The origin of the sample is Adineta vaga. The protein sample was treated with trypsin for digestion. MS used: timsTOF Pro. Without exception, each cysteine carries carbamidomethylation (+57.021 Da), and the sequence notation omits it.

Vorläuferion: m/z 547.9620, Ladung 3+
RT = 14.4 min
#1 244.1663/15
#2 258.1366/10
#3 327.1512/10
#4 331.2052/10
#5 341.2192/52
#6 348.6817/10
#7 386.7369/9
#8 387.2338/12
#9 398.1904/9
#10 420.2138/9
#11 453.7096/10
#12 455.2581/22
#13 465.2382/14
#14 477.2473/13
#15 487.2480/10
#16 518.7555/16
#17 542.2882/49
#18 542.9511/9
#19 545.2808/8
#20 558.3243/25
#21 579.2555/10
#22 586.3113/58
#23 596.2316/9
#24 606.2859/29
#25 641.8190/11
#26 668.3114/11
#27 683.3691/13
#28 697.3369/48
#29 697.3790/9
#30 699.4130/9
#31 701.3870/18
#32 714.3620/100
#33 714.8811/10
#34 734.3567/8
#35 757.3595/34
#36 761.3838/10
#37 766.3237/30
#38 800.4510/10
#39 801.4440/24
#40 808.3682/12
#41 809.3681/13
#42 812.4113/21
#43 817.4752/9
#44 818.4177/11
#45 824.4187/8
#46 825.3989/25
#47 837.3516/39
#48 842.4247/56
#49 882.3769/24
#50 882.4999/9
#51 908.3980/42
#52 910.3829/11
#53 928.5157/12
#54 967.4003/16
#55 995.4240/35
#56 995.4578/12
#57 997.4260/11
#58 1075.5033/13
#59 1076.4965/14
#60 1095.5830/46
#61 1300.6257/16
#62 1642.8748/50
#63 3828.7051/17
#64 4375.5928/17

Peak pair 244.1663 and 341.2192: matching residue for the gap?
The residue matching the gap of 97.0529 is proline (P), residue mass 97.0528.

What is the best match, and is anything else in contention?
TLKKDDVQQMNPPK 99%

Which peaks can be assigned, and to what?
244.1663 (y2) | 341.2192 (y3) | 455.2581 (y4) | 542.2882 (prec-NH3^3) | 586.3113 (y5) | 641.8190 (y11-NH3^2) | 683.3691 (b6-H2O) | 697.3369 (y6-NH3) | 701.3870 (b6) | 714.3620 (y6) | 800.4510 (b7) | 825.3989 (y7-NH3) | 842.4247 (y7) | 928.5157 (b8)

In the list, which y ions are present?
y2, y3, y4, y5, y6 and y7.

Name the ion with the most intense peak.
Assignment for m/z 714.3620: y6, i.e. the last 6 residues (QMNPPK), charge 1+.

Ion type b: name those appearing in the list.
b6, b7 and b8.

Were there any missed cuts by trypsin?
Yes; the enzyme missed 2, after K3 and K4.